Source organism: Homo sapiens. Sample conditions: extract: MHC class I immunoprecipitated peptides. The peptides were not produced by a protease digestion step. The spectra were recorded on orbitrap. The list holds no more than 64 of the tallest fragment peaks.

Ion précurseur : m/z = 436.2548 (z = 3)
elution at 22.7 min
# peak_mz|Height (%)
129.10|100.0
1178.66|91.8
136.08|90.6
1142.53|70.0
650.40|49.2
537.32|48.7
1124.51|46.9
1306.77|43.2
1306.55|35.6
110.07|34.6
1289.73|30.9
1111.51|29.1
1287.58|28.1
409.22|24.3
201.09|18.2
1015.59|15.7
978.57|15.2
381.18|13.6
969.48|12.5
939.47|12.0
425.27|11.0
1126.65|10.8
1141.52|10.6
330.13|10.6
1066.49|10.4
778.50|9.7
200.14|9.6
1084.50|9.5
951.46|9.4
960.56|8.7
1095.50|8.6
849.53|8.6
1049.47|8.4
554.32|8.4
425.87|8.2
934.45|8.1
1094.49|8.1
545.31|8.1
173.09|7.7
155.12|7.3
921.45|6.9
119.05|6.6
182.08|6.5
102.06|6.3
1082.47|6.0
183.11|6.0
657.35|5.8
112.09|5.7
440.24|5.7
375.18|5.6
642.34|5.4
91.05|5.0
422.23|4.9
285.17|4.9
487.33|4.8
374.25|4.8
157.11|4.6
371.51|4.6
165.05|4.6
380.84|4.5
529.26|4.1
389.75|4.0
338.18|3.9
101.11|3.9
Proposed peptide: KAEEAKLKARY 0.99
Modifications: none; Calculated mass: 1305.7405 Da; Precursor mass error: +1.6 ppm; Explained intensity: 39%; Backbone bonds with an ion: 10 of 10; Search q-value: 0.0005; Neutral mass: 1305.743 Da; Order not fixed by the main ion series: none
Fragment matches: 101.11 is a1, 102.06 is immonium E, 112.09 is immonium R-NH3, 136.08 is immonium Y, 182.08 is y1, 183.11 is b2-NH3, 200.14 is b2, 330.13 is int. AEE, 338.18 is y2, 389.75 is y6++, 409.22 is y3, 425.27 is y7++, 529.26 is b5, 537.32 is y4, 545.31 is y9-H2O++, 650.40 is y5, 657.35 is b6, 778.50 is y6, 849.53 is y7, 960.56 is y8-H2O, 978.57 is y8, 1178.66 is y10